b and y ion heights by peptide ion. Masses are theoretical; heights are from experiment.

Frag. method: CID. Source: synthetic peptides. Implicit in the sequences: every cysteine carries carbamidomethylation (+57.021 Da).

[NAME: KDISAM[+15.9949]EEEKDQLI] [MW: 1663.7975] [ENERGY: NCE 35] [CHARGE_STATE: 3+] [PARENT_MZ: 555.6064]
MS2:
179.110 1% "b3++"
244.129 1% "b2+"
245.186 1% "y2+"
258.145 1% "b5++"
331.663 1% "b6++"
357.213 1% "b3+"
373.208 1% "y6++"
373.245 1% "y3+"
396.184 1% "b7++"
437.729 1% "y7++"
444.245 1% "b4+"
460.705 3% "b8++"
488.271 1% "y4+"
515.282 1% "b5+"
525.226 1% "b9++"
575.768 1% "y9++"
589.274 1% "b10++"
611.287 1% "y10++"
616.366 1% "y5+"
646.787 1% "b11++"
654.803 1% "y11++"
662.318 1% "b6+"
710.817 28% "b12++"
745.409 2% "y6+"
767.359 100% "b13++"
791.360 1% "b7+"
874.452 1% "y7+"
920.403 1% "b8+"
1003.494 1% "y8+"
1049.446 1% "b9+"
1150.530 1% "y9+"
1177.541 1% "b10+"
1292.568 1% "b11+"

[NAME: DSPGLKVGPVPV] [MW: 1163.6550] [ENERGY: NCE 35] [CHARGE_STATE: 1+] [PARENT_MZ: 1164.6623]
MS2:
357.140 1% "b4+"
411.260 1% "y4+"
468.282 1% "y5+"
470.225 5% "b5+"
567.350 3% "y6+"
598.320 4% "b6+"
695.445 8% "y7+"
697.388 30% "b7+"
754.409 9% "b8+"
808.529 2% "y8+"
851.462 1% "b9+"
865.551 6% "y9+"
950.531 24% "b10+"
962.603 32% "y10+"
1047.583 2% "b11+"
1049.635 100% "y11+"

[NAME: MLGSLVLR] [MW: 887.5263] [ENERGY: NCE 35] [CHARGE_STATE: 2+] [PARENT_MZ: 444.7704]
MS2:
175.119 2% "y1+"
245.132 34% "b2+"
288.203 4% "y2+"
294.197 1% "y5++"
302.153 3% "b3+"
322.708 1% "y6++"
379.250 2% "y7++"
387.271 11% "y3+"
389.185 7% "b4+"
500.355 7% "y4+"
502.269 5% "b5+"
587.388 4% "y5+"
601.338 3% "b6+"
644.409 100% "y6+"
714.422 1% "b7+"
757.493 12% "y7+"

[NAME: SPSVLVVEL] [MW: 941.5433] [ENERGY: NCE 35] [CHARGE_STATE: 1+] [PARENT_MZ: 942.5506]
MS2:
272.124 1% "b3+"
360.213 1% "y3+"
371.193 3% "b4+"
459.281 1% "y4+"
484.277 19% "b5+"
572.365 5% "y5+"
583.345 79% "b6+"
671.434 2% "y6+"
682.413 98% "b7+"
758.466 2% "y7+"
811.456 100% "b8+"
855.519 1% "y8+"

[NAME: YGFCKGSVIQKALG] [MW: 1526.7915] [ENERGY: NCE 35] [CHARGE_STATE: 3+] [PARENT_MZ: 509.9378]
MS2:
189.123 8% "y2+"
221.092 16% "b2+"
258.661 4% "y5++"
260.160 6% "y3+"
315.203 39% "y6++"
357.157 4% "b6++"
364.737 7% "y7++"
368.160 8% "b3+"
388.255 18% "y4+"
408.253 11% "y8++"
436.764 84% "y9++"
450.208 32% "b8++"
500.811 74% "y10++"
516.314 15% "y5+"
528.191 19% "b4+"
570.779 8% "b10++"
580.826 34% "y11++"
629.398 55% "y6+"
634.826 2% "b11++"
654.361 95% "y12++"
656.286 8% "b5+"
670.345 55% "b12++"
682.871 100% "y13++"
713.308 3% "b6+"
726.887 35% "b13++"
728.466 14% "y7+"
800.340 9% "b7+"
815.499 6% "y8+"
872.520 16% "y9+"
899.408 27% "b8+"
1012.492 2% "b9+"
1140.551 2% "b10+"

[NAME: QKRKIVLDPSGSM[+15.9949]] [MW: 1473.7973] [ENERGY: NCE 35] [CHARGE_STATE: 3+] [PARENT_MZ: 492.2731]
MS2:
166.053 27% "y1+"
207.135 1% "b3++"
253.085 12% "y2+"
257.161 1% "b2+"
271.182 1% "b4++"
310.107 7% "y3+"
327.724 1% "b5++"
377.258 4% "b6++"
397.139 2% "y4+"
413.262 1% "b3+"
433.800 10% "b7++"
491.314 1% "b8++"
494.192 1% "y5+"
539.840 2% "b9++"
541.357 1% "b4+"
583.356 23% "b10++"
609.218 5% "y6+"
611.867 43% "b11++"
654.441 2% "b5+"
655.383 100% "b12++"
722.303 4% "y7+"
753.509 1% "b6+"
821.371 1% "y8+"
866.593 1% "b7+"
934.455 1% "y9+"
981.620 2% "b8+"

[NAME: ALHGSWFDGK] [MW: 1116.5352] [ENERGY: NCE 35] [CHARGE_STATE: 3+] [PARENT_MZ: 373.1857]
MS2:
147.113 16% "y1+"
160.084 1% "y3++"
161.597 1% "b3++"
185.128 2% "b2+"
190.108 1% "b4++"
204.134 39% "y2+"
233.618 41% "y4++"
233.624 41% "b5++"
319.161 83% "y3+"
322.187 3% "b3+"
326.658 100% "y5++"
326.664 100% "b6++"
379.209 1% "b4+"
400.198 26% "b7++"
457.711 37% "b8++"
466.230 98% "y4+"
466.241 98% "b5+"
467.214 34% "y8++"
486.222 2% "b9++"
523.756 9% "y9++"
652.309 26% "y5+"
652.320 26% "b6+"
739.341 1% "y6+"
796.362 1% "y7+"
799.389 1% "b7+"

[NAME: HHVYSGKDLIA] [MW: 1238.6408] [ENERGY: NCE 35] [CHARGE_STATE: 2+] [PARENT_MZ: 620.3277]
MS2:
203.139 1% "y2+"
275.125 4% "b2+"
280.176 1% "y5++"
316.223 1% "y3+"
341.159 1% "b6++"
352.203 1% "y7++"
374.194 2% "b3+"
405.206 1% "b7++"
431.250 1% "y4+"
462.720 3% "b8++"
483.269 1% "y9++"
519.262 8% "b9++"
537.257 3% "b4+"
551.798 10% "y10++"
559.345 1% "y5+"
575.804 100% "b10++"
624.289 1% "b5+"
681.310 1% "b6+"
703.398 1% "y7+"
809.405 1% "b7+"
866.462 3% "y8+"
924.432 1% "b8+"
965.530 6% "y9+"
1037.516 1% "b9+"
1102.589 1% "y10+"

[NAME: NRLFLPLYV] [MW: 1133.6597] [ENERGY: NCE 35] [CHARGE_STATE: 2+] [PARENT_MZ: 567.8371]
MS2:
271.151 1% "b2+"
281.150 16% "y2+"
371.224 1% "b6++"
384.235 1% "b3+"
394.234 1% "y3+"
427.766 2% "b7++"
491.286 58% "y4+"
509.298 100% "b8++"
531.304 10% "b4+"
604.370 9% "y5+"
644.388 56% "b5+"
741.441 1% "b6+"
751.439 1% "y6+"
854.525 22% "b7+"
864.523 1% "y7+"
1017.588 2% "b8+"

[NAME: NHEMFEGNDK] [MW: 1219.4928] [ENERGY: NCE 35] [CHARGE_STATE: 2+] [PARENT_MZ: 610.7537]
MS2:
252.109 42% "b2+"
262.140 3% "y2+"
330.134 1% "b5++"
355.161 1% "y6++"
376.183 2% "y3+"
381.152 24% "b3+"
420.681 1% "y7++"
423.166 1% "b7++"
433.204 24% "y4+"
480.187 1% "b8++"
485.203 1% "y8++"
512.192 12% "b4+"
537.701 2% "b9++"
553.732 41% "y9++"
562.247 16% "y5+"
659.261 8% "b5+"
709.315 29% "y6+"
788.303 19% "b6+"
840.356 66% "y7+"
845.325 4% "b7+"
959.368 4% "b8+"
969.398 100% "y8+"
1074.395 10% "b9+"
1106.457 1% "y9+"

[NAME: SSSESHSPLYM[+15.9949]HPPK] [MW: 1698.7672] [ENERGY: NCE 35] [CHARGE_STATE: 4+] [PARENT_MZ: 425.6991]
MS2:
147.113 3% "y1+"
160.097 1% "y4+++"
171.113 1% "y3++"
175.071 5% "b2+"
209.109 1% "y5+++"
239.642 1% "y4++"
244.166 1% "y2+"
262.103 1% "b3+"
263.464 1% "y6+++"
301.158 1% "y7+++"
308.122 1% "b6++"
313.160 1% "y5++"
333.509 2% "y8+++"
341.218 4% "y3+"
351.638 1% "b7++"
391.146 1% "b4+"
408.206 2% "y10+++"
437.217 7% "y11+++"
451.234 1% "y7++"
453.859 1% "b12+++"
456.707 1% "b9++"
478.178 1% "b5+"
478.277 1% "y4+"
480.231 3% "y12+++"
486.210 1% "b13+++"
499.760 6% "y8++"
509.242 100% "y13+++"
518.561 1% "b14+++"
538.238 16% "b10++"
538.252 16% "y14+++"
543.276 4% "y9++"
611.756 1% "b11++"
611.805 1% "y10++"
615.237 1% "b6+"
625.313 1% "y5+"
655.322 2% "y11++"
680.285 1% "b12++"
702.269 1% "b7+"
719.843 1% "y12++"
728.812 1% "b13++"
763.359 1% "y13++"
777.338 1% "b14++"
788.376 1% "y6+"
806.875 1% "y14++"
901.460 1% "y7+"
912.406 1% "b9+"
998.513 1% "y8+"